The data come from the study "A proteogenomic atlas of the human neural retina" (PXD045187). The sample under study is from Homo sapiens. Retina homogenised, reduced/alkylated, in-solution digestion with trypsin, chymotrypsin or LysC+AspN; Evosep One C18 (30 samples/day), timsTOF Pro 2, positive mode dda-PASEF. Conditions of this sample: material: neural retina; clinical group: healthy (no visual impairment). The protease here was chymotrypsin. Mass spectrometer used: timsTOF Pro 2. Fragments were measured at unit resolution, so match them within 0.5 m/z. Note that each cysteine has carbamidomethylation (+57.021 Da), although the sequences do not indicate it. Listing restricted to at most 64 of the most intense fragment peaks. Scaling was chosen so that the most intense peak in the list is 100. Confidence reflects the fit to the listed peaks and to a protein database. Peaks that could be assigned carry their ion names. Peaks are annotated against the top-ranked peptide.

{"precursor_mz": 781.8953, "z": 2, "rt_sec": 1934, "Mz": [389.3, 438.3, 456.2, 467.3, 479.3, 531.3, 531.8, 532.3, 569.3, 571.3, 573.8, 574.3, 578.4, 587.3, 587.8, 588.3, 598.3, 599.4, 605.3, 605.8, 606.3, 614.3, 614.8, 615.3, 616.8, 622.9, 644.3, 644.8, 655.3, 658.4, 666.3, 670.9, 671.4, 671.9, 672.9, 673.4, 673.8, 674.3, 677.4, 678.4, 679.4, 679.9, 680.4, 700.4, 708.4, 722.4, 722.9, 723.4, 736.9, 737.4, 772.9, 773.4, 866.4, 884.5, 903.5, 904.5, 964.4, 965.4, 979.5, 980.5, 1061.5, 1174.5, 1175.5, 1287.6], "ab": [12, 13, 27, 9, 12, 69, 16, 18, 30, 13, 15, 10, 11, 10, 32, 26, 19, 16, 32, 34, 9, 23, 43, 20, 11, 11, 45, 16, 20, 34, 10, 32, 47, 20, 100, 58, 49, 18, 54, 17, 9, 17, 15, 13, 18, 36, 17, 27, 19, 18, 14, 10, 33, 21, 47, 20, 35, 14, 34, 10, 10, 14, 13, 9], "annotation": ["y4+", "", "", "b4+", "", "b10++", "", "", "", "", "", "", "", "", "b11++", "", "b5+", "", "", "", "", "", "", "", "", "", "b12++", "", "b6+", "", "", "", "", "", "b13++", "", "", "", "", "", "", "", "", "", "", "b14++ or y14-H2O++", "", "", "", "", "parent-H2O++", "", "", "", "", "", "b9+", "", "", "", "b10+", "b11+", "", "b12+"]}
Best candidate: THVEMGPPDPILGVT - very high
Molecular formula: C69H111N17O22S; Theoretical neutral mass: 1561.7810 Da; Precursor error: -3.2 ppm; Intensity explained: 28%; Bond coverage: 8 of 14; Organism: Homo sapiens; Observed mass: 1561.776 Da; Specificity: one end was not made by the enzyme; Order not fixed by the main ion series: T1-E4, P7-D9, V14-T15